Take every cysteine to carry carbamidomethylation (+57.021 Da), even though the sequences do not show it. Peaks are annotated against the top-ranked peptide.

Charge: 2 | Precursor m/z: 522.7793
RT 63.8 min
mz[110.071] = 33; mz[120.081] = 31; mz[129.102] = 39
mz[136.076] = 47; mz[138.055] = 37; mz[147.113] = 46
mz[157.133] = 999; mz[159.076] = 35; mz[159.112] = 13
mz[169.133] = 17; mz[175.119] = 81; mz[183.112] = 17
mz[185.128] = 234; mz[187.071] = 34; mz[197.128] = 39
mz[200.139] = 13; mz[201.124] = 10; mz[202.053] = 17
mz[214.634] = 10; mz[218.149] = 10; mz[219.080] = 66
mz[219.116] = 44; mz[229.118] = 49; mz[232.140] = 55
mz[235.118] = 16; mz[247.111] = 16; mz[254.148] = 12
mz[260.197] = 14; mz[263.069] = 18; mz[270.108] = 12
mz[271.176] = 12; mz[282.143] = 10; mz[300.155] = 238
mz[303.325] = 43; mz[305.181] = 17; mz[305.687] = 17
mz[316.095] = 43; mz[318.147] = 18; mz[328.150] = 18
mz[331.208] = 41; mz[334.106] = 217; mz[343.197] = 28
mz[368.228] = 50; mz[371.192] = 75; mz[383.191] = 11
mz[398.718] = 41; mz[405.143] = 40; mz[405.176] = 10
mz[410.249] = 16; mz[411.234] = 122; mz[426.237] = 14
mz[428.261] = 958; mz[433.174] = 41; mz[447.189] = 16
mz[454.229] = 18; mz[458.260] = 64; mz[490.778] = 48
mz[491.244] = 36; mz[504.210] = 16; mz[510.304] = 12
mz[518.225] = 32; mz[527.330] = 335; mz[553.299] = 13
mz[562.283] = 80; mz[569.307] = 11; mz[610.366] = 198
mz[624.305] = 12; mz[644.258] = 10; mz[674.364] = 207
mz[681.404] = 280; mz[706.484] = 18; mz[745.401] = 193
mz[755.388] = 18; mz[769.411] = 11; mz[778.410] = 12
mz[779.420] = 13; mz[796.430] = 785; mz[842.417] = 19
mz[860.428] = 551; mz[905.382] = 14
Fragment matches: a(2) = 157.133; internal DA-CO = 159.076; internal VP-CO = 169.133; y(1) = 175.119; b(2) = 185.128; internal DA = 187.071; internal VP = 197.128; internal LD-CO = 201.124; internal AM(ox) = 219.080; internal M(ox)V-CO = 219.116; internal LD = 229.118; y(2) = 232.140; internal M(ox)V = 247.111; internal PVG = 254.148; b(3)-H2O = 282.143; b(3) = 300.155; internal AM(ox)V = 318.147; y(3) = 331.208; internal DAM(ox) = 334.106; a(4) = 343.197; b(4) = 371.192; y(4)-H2O = 410.249; y(4)-NH3 = 411.234; y(4) = 428.261; internal DAM(ox)V = 433.174; internal LDAM(ox) = 447.189; b(5)-CH4SO = 454.229; parent-CH4SO^2 = 490.778; y(5)-NH3 = 510.304; b(5) = 518.225; y(5) = 527.330; b(6)-CH4SO = 553.299; y(6)-CH4SO = 610.366; y(6) = 674.364; y(7)-CH4SO = 681.404; y(7) = 745.401; y(8)-CH4SO = 796.430; y(8)-H2O = 842.417; y(8) = 860.428
Putative IDs: {"ALDAM(ox)VPVGR": "medium, 80%", "AIDAM(ox)VPVGR": "very low, 15%"}
These differ only by I and L, which have the same mass.
Observed mass: 1043.544 Da
Apparently also in the isolation window: GSTPHFDYVAGESAK (3+), giving y(1) = 147.113; y(2) = 218.149; y(3) = 305.181; y(5) = 491.244; y(6) = 562.283; b(8) = 905.382

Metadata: Sample conditions: organism: microbial mat metagenome (Epsilon- and Gammaproteobacteria); material: filamentous microbial biofilm; setting: shallow-water marine gas vent, about 3 m depth; extract: total protein, Laemmli buffer and urea, in-gel trypsin digest; method: label-free nanoLC-MS/MS, C18, Q Exactive HF, data-dependent acquisition. Protease used: trypsin.